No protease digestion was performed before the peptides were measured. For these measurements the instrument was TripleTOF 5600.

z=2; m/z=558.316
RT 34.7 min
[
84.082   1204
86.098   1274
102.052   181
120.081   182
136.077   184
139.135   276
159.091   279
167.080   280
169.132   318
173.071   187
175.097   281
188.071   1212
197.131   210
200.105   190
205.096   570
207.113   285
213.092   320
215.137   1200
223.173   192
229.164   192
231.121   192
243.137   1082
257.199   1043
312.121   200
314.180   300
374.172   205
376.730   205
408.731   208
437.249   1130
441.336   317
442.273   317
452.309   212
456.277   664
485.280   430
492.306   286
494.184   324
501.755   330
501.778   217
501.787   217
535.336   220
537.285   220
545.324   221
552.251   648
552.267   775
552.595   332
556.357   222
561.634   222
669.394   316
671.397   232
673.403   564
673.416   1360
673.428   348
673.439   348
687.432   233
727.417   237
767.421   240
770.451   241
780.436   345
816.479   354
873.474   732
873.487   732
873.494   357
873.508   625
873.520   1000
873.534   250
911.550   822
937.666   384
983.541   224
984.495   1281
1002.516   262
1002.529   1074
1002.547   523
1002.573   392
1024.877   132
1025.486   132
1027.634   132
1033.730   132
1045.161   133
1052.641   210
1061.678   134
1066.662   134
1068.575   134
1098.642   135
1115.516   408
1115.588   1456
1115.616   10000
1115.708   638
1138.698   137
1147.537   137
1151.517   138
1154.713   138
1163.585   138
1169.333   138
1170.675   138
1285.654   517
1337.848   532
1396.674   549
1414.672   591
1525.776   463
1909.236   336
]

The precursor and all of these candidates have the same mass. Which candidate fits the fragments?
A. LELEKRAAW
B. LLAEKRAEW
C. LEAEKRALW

C
In terms of matched b and y ions, the counts are 7 for A, 4 for B and 10 for C.

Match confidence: confident, 99%
Peak assignments: y1+ at 205.096, y4+ at 545.324, y5+ at 673.416, y7+ at 873.494, y7++ at 437.249, y8+ at 1002.529, y8++ at 501.778, b2+ at 243.137, b6+ at 727.417, b8+ at 911.550, b8++ at 456.277, b7-H2O+ at 780.436, a2+ at 215.137, Imm-K-NH3 at 84.082, Imm-L/I at 86.098, Imm-W at 159.091